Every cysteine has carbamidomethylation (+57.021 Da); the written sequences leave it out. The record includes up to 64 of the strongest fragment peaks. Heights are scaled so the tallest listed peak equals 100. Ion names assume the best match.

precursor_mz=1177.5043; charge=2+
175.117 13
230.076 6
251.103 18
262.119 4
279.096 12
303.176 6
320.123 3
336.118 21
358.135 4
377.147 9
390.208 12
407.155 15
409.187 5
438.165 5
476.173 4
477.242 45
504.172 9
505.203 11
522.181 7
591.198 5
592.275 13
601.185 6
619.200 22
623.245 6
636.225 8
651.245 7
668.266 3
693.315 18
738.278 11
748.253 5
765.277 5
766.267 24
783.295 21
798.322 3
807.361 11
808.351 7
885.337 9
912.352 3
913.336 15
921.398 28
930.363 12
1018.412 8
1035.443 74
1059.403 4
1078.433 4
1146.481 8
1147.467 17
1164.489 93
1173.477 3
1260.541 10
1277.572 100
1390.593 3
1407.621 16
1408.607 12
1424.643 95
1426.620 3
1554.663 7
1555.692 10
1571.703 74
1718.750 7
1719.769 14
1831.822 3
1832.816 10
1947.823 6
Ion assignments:
m/z 1277.572: y11+
m/z 1424.643: y12+
m/z 1164.489: y10+
m/z 1571.703: y13+
m/z 1035.443: y9+
m/z 477.242: y4+
m/z 921.398: y8+
m/z 766.267: b7-NH3+
m/z 619.200: b6-NH3+
m/z 336.118: b3+
m/z 783.295: b7+
m/z 693.315: y6+
m/z 251.103: a2+
m/z 1147.467: y10-NH3+
m/z 1407.621: y12-NH3+
m/z 913.336: b8-NH3+
m/z 407.155: b4+
m/z 175.117: y1+
m/z 592.275: y5+
m/z 279.096: b2+
m/z 930.363: b8+
m/z 390.208: y3+
m/z 807.361: y7+
m/z 1832.816: y15+
m/z 1260.541: y11-NH3+
m/z 504.172: b5-H2O+
m/z 377.147: internal DNF
m/z 1146.481: y10-H2O+
m/z 1018.412: y9-NH3+
m/z 636.225: b6+
m/z 522.181: b5+
m/z 1718.750: y14+
m/z 1554.663: y13-NH3+
m/z 230.076: internal DN
m/z 1947.823: y16+
m/z 303.176: y2+
m/z 409.187: internal NFF
m/z 765.277: b7-H2O+
m/z 262.119: internal NF
m/z 358.135: internal ENN
m/z 1059.403: b9-H2O+
m/z 912.352: b8-H2O+
m/z 1173.477: b10-NH3+
Candidates:
1. DYGADNFFFLENNNTDSSQR (0.99)
Modified residues: none | Intensity explained: 87% | Source protein: Uncharacterized protein (SMACR_04617, A0A8S9A4F5) | Taxon: Sordaria macrospora

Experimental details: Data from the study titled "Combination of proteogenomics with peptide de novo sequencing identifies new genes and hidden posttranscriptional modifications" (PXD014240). In terms of species, the sample is from Sordaria macrospora. Recorded for this sample: strain: R19027 (wild type); genotype: wild type; genome: PRJNA391581; material: mycelium; time: 7 days; medium: BMM liquid medium; method: trypsin digestion, pH 8. Digestion protease: trypsin.